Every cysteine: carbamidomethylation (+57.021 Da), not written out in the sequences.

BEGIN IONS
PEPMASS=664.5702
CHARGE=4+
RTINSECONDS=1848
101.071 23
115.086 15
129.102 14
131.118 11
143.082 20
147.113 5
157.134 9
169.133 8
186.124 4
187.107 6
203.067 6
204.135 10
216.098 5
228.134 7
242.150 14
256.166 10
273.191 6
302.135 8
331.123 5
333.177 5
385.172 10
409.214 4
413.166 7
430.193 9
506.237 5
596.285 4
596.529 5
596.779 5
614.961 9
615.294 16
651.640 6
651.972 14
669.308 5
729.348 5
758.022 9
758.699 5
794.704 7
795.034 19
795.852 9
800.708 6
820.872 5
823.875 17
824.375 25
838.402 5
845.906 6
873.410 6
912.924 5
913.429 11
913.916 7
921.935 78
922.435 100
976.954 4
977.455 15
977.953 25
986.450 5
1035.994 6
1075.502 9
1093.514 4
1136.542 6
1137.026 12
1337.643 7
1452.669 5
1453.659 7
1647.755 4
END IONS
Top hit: AALQSDVQPVGHDYVEEVRNDEGK
Match probability: 99%
Runners-up: none found
Modifications: none; Formula: C112H175N33O42; Calculated mass: 2654.2572 Da; Mass error: -2.1 ppm; Cleavages seen: 13 of 23; From protein: Zinc finger RNA-binding protein (ZFR, Q96KR1); Organism: Homo sapiens; Specificity: one end was not made by the enzyme; Stretches of unproven order: S5-Q8, G11-H12, Y14-V15, V18-D21
Assigned peaks: 101.071 (immonium Q), 115.086 (a2), 129.102 (y1-H2O), 143.082 (b2), 147.113 (y1), 186.124 (y2-H2O), 187.107 (y2-NH3), 204.135 (y2), 256.166 (b3), 302.135 (internal SDV), 331.123 (internal QSD), 333.177 (y3), 409.214 (y7^2+), 430.193 (y4-H2O), 506.237 (internal PVGHD), 614.961 (y16^3+), 615.294 (y16^3+ M+1), 758.022 (y20^3+), 800.708 (y21^3+), 823.875 (y14^2+), 824.375 (y14^2+ M+1), 838.402 (y22^3+), 873.410 (y15^2+), 912.924 (y16-H2O^2+), 913.429 (y16-NH3^2+), 921.935 (y16^2+), 922.435 (y16^2+ M+1), 976.954 (y17-H2O^2+), 977.455 (y17-NH3^2+), 977.953 (y17-NH3^2+ M+1), 1075.502 (y9), 1337.643 (y11), 1452.669 (y12)

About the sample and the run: Organism of origin: Homo sapiens. Recorded for this sample: strain: HEK293T; material: cells, anti-FLAG immunoprecipitate (DVL3 gel band); genotype: FLAG-DVL3 overexpression; treatment: Aurora A co-expression; extract: TiO2 phosphopeptide enrichment. The protein sample was treated with trypsin for digestion. The instrument in this experiment was LTQ Orbitrap Elite; ions were fragmented by HCD.